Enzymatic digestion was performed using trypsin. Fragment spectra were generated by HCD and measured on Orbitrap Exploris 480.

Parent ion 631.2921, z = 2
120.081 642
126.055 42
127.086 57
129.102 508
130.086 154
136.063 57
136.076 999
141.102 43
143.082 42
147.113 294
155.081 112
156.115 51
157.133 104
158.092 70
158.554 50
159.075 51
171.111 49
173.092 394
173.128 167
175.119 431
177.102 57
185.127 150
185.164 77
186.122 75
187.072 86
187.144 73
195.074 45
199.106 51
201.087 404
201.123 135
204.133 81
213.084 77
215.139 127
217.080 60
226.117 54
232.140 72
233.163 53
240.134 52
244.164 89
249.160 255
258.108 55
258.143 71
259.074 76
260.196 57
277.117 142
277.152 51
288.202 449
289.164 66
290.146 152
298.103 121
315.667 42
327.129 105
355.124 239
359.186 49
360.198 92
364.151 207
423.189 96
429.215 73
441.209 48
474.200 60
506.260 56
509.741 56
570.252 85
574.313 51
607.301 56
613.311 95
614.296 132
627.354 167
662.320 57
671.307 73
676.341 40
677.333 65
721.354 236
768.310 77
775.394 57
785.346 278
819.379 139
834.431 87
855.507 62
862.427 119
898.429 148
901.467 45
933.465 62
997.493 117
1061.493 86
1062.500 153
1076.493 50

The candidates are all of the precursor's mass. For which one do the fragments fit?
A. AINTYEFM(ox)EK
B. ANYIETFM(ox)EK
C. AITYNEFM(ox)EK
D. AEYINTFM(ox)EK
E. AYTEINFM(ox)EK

D
How many b and y ions match? 4 for A, 5 for B, 4 for C, 9 for D and 3 for E.

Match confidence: very strong
Assignments:
136.076 → Y immonium
120.081 → F immonium
129.102 → y1-18
201.087 → b2
173.092 → a2
147.113 → y1
785.346 → y6
364.151 → b3
130.086 → y1-17
898.429 → y7
997.493 → y8-64
423.189 → y3
834.431 → y7-64
1061.493 → y8
570.252 → y4
768.310 → y6-17
671.307 → y5
258.143 → y2-18
506.260 → y4-64
441.209 → y7-17^2+